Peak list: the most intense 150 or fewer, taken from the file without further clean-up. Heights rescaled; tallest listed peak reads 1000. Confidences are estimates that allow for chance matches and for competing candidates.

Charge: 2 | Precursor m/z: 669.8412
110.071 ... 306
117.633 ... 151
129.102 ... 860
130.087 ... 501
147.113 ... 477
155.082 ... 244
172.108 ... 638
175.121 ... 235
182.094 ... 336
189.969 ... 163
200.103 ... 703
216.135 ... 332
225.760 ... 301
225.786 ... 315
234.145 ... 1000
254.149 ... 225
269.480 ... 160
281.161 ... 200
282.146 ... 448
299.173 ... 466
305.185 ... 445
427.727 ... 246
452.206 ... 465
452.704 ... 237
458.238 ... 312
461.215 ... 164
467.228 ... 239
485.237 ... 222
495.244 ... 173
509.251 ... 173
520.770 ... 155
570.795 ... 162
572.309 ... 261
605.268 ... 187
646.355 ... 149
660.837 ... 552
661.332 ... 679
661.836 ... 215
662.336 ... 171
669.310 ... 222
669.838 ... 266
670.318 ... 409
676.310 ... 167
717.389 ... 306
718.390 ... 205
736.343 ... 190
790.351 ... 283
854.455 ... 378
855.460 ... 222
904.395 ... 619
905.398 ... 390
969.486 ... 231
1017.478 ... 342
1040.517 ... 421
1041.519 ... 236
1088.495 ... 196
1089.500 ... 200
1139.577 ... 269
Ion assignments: [(147.113, "y1 +K"), (234.145, "y2 +S"), (305.185, "y3 +A"), (646.355, "y6 +NNL"), (717.389, "y7 +A"), (854.455, "y8 +H"), (427.727, "y8(2+)"), (969.486, "y9 +D"), (1040.517, "y10 +A"), (520.770, "y10(2+)"), (1139.577, "y11 +V"), (200.103, "b2 +QA"), (299.173, "b3 +V"), (485.237, "b5 +AD"), (461.215, "b9(2+)"), (129.102, "y1-18"), (130.087, "y1-17"), (216.135, "y2-18"), (182.094, "b2-18"), (281.161, "b3-18"), (282.146, "b3-17"), (467.228, "b5-18"), (605.268, "b6-17"), (676.310, "b7-17"), (790.351, "b8-17"), (904.395, "b9-17"), (452.206, "b9-18(2+)"), (1017.478, "b10-17"), (509.251, "b10-17(2+)"), (1088.495, "b11-17"), (172.108, "a2"), (660.837, "prec-18(2+)"), (661.332, "prec-17(2+)"), (110.071, "imm. H"), (452.704, "b9-18(2+) isotope"), (661.836, "prec-17(2+) isotope"), (662.336, "prec-17(2+) 2nd isotope"), (718.390, "y7 isotope"), (855.460, "y8 isotope"), (905.398, "b9-17 isotope"), (1041.519, "y10 isotope"), (1089.500, "b11-17 isotope")]
Best match: QAVADHANNLASK
Est. probability: 0.99
Close rivals: n/a
Modified residues: none
Chemical formula: C55H91N19O20
Theoretical neutral mass: 1337.6688 Da
Error: -0.7 ppm
Explained intensity: 80%
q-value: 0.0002

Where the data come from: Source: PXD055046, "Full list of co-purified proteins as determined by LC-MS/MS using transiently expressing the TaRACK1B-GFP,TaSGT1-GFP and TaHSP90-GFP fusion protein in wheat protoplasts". The biological material was derived from Triticum aestivum. Sample details: material: protoplasts; genotype: transient expression of TaSGT1-GFP; treatment: bait TaSGT1-GFP; time: 16 h after transfection; extract: immunoprecipitation eluate. The proteins were cleaved with trypsin. The experiment used HCD for fragmentation.